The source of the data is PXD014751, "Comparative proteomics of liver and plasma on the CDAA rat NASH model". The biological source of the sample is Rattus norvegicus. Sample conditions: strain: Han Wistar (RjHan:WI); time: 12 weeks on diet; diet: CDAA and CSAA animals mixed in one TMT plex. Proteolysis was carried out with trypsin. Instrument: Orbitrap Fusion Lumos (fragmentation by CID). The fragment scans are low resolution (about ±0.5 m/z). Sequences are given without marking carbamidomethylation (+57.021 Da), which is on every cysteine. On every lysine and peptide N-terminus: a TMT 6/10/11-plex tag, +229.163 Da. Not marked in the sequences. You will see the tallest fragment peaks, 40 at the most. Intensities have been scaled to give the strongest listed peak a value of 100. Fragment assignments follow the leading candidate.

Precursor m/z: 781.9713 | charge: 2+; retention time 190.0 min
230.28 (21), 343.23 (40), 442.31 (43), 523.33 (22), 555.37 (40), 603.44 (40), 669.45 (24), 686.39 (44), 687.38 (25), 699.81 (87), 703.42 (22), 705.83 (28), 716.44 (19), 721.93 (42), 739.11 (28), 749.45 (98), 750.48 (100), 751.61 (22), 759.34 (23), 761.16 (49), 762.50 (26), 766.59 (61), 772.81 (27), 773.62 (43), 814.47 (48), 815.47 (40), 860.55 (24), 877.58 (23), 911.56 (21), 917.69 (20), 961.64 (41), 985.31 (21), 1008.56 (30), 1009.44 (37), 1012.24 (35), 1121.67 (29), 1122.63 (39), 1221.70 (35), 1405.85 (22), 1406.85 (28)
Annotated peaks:
523.33  y_2 +KF
749.45  y_4 +PE
877.58  y_5 +Q
1008.56  y_6 +M
1121.67  y_7 +L
343.23  b_1 +L
442.31  b_2 +V
555.37  b_3 +L
686.39  b_4 +M
814.47  b_5 +Q
911.56  b_6 +P
860.55  y_5-NH3
669.45  b_4-NH3
772.81  precursor-H2O++
687.38  b_4 iso1
Best match: LVLMQPEKF (99%)
Monoisotopic mass: 1561.9308 Da
Mass error: -1.7 ppm
From protein: Protein disulfide-isomerase A4 (Pdia4, P38659)
Location: 353-361
Organism: Rattus norvegicus
Neutral mass: 1561.928 Da
Cleavage: one end was not made by the enzyme